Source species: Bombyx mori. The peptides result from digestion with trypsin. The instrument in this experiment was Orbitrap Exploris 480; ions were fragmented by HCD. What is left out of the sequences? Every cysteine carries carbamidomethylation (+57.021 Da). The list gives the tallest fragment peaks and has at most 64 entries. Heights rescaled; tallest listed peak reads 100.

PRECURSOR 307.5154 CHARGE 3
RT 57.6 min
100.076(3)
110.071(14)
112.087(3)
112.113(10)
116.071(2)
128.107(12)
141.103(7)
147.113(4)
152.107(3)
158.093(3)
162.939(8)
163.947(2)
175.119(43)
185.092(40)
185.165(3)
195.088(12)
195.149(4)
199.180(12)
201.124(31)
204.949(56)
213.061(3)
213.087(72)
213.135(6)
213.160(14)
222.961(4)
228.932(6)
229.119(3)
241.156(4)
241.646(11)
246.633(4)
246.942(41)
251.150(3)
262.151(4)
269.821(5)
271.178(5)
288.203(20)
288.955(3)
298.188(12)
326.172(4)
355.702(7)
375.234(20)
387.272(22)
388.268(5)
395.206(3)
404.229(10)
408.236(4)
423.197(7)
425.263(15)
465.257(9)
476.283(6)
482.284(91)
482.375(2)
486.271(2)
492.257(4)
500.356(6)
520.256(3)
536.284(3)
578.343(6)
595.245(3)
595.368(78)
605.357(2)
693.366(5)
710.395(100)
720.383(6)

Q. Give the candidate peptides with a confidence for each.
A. IPDIGHIR (prob. 99%)

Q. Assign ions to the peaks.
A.
175.119 y1+
288.203 y2+
425.263 y3+
213.135 y3++
482.284 y4+
241.646 y4++
595.368 y5+
298.188 y5++
710.395 y6+
355.702 y6++
404.229 y7++
269.821 y7+++
326.172 b3+
158.093 y1-NH3+
271.178 y2-NH3+
408.236 y3-NH3+
465.257 y4-NH3+
578.343 y5-NH3+
693.366 y6-NH3+
185.092 int PD-CO
195.088 int GH
201.124 int DI-CO
213.087 int PD
229.119 int DI
251.150 int HI
423.197 int DIGH
520.256 int PDIGH
110.071 H immonium
112.087 R-NH3 immonium